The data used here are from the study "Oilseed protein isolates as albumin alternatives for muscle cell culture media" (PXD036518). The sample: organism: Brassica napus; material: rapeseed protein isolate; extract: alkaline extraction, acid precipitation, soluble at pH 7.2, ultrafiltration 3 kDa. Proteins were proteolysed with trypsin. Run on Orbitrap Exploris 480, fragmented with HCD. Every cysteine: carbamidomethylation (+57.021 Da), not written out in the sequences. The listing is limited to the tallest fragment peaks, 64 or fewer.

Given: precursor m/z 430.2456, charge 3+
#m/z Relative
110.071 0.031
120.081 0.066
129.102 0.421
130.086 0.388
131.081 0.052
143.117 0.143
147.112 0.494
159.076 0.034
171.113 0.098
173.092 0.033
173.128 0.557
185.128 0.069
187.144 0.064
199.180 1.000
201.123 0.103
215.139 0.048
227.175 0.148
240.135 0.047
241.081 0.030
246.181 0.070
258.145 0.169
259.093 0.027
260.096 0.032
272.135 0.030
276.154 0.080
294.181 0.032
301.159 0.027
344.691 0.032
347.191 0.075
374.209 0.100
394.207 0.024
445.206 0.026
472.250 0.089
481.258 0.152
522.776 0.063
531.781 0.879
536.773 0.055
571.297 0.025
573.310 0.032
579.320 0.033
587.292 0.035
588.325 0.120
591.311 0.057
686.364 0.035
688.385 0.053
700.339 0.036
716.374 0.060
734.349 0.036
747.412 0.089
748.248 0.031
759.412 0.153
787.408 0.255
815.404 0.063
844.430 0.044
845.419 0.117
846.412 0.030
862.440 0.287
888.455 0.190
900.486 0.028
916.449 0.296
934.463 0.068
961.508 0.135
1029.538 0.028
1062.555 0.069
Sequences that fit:
- LITVDRPFAEK | 0.99
Modifications: none; Formula: C59H97N15O17; Calculated mass: 1287.7187 Da; Precursor mass error: -2.9 ppm; Explained intensity: 72%; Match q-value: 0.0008; Precursor neutral mass: 1287.715 Da; Residues the ladder does not order: P7-F8
Annotation: 120.081 (immonium F), 129.102 (y1-H2O), 130.086 (y1-NH3), 147.112 (y1), 173.128 (internal TV-CO), 187.144 (internal IT-CO), 199.180 (a2), 201.123 (internal TV), 215.139 (internal IT), 227.175 (b2), 258.145 (y2-H2O), 272.135 (internal DR), 276.154 (y2), 347.191 (y3), 374.209 (y6²⁺), 445.206 (internal PFAE), 472.250 (y8-H2O²⁺), 481.258 (y8²⁺), 522.776 (y9-H2O²⁺), 531.781 (y9²⁺), 579.320 (y10-H2O²⁺), 588.325 (y10²⁺), 591.311 (y5), 747.412 (y6), 844.430 (y7-H2O), 845.419 (y7-NH3), 862.440 (y7), 961.508 (y8), 1062.555 (y9)